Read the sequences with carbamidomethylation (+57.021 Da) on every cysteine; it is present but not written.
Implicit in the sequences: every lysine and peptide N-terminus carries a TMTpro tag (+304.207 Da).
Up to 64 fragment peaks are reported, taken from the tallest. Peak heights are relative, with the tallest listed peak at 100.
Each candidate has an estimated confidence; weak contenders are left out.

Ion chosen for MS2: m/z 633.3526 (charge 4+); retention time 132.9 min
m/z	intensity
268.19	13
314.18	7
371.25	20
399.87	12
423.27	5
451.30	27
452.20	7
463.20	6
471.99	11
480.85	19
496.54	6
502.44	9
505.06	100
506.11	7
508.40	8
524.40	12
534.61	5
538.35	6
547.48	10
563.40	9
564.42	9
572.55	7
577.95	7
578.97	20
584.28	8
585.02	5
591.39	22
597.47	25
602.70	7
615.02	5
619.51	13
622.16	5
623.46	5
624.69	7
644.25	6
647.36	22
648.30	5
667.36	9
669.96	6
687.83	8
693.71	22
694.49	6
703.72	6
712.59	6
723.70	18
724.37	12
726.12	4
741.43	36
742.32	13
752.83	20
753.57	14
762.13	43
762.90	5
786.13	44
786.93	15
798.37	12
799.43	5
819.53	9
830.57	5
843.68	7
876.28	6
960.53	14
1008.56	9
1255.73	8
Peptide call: ASPSPTDPVVPAVPIGPPPAGFR - 99%
Molecular formula: C111[13C]7H185N27[15N]2O32
Mass error: -4.1 ppm
Bond coverage: 12 of 22
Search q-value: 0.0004
Protein match: Pyruvate carboxylase, mitochondrial (PC, P11498)
Location: 520-542
Organism: Homo sapiens
Measured neutral mass: 2529.381 Da
Order not fixed by the main ion series: A1-S2, P3-S4, P5-T6, P8-V9, P11-A12, P14-I15, P19-R23
Matched peaks:
268.19	13	n/a
314.18	7	n/a
371.25	20	y7(2+)
399.87	12	y8(2+)
423.27	5	n/a
451.30	27	n/a
452.20	7	n/a
463.20	6	b2
471.99	11	n/a
480.85	19	b7(2+)
496.54	6	n/a
502.44	9	n/a
505.06	100	y10(2+)
506.11	7	n/a
508.40	8	n/a
524.40	12	n/a
534.61	5	n/a
538.35	6	n/a
547.48	10	y5
563.40	9	n/a
564.42	9	n/a
572.55	7	n/a
577.95	7	n/a
578.97	20	b9(2+)
584.28	8	n/a
585.02	5	n/a
591.39	22	n/a
597.47	25	n/a
602.70	7	n/a
615.02	5	n/a
619.51	13	n/a
622.16	5	n/a
623.46	5	n/a
624.69	7	n/a
644.25	6	y6
647.36	22	b4
648.30	5	b4 isotope
667.36	9	n/a
669.96	6	n/a
687.83	8	y14(2+)
693.71	22	n/a
694.49	6	n/a
703.72	6	n/a
712.59	6	b12(2+)
723.70	18	n/a
724.37	12	y7-17
726.12	4	n/a
741.43	36	y7
742.32	13	y7 isotope
752.83	20	b13-18(2+)
753.57	14	n/a
762.13	43	b13(2+)
762.90	5	n/a
786.13	44	y16(2+)
786.93	15	n/a
798.37	12	y8
799.43	5	y8 isotope
819.53	9	n/a
830.57	5	n/a
843.68	7	y17(2+)
876.28	6	n/a
960.53	14	b7
1008.56	9	y10
1255.73	8	b10

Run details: Biological source: Homo sapiens. The sample: strain: HEK293A; material: cells; extract: streptavidin pulldown of biotinylated proteins; multiplexed conditions: Galphaq(Q209L)-TurboID, Galphaq(wild type)-TurboID, TurboID-CaaX control. Proteolysis was carried out with trypsin. The mass spectrometer used was Orbitrap Fusion, with CID as the fragmentation method. MS2 resolution: low (0.5 m/z tolerance).